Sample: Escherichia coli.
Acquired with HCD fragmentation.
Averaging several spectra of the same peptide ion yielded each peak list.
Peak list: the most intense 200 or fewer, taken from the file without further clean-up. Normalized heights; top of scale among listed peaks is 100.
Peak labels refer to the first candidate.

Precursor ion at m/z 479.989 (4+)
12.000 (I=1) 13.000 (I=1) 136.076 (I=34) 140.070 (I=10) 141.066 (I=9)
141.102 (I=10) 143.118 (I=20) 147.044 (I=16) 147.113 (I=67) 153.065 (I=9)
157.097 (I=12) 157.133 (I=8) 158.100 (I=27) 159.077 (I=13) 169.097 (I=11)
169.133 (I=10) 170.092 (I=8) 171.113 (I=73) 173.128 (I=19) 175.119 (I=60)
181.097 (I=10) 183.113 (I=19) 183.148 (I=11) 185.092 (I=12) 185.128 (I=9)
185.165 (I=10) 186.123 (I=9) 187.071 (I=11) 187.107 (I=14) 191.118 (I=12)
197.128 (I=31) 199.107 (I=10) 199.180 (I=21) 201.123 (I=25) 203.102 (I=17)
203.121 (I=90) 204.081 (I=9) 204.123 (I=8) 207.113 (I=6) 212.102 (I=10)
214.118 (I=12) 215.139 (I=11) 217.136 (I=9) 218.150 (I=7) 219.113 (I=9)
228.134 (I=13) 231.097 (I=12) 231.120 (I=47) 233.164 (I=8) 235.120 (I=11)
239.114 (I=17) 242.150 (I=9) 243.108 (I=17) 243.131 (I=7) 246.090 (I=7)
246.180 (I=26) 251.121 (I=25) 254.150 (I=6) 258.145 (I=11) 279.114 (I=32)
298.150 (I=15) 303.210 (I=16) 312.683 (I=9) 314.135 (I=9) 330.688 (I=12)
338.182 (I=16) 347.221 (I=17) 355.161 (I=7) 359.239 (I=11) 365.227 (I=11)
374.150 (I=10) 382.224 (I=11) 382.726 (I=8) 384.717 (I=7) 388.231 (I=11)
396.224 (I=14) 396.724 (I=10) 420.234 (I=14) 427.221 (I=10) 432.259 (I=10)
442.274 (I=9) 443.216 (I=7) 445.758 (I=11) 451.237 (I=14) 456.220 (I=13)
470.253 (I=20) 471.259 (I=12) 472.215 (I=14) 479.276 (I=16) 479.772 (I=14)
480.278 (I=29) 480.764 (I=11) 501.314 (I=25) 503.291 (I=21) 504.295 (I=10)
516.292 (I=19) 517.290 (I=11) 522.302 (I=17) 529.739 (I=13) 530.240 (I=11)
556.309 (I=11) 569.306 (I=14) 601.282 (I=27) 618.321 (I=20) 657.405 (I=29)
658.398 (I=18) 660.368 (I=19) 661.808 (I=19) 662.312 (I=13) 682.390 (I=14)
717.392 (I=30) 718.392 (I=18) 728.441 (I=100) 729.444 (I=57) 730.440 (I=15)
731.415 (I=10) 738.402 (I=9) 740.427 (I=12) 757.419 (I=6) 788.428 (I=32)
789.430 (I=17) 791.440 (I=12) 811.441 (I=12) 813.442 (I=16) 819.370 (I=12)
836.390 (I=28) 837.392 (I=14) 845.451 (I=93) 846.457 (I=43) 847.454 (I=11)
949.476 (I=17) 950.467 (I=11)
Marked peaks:
147.11,y1
246.18,y2
432.26,y3
660.37,y5
330.69,y5++
717.39,y6
845.45,y7
201.12,b2
183.11,b2-H2O
355.16,b4-H2O
173.13,a2
718.39,y6 isotope
846.46,y7 isotope
847.45,y7 2nd isotope
Sequence: VTDGSGAAVQEGQGDLWVK (confidence 90%)
Molecular formula: C82H129N23O30 | Theoretical neutral mass: 1915.9276 Da | Cleavages seen: 7 of 18 | Source protein: Outer-membrane lipoprotein carrier protein (lolA, P61316) | Location: 45-63 | Organism: Escherichia coli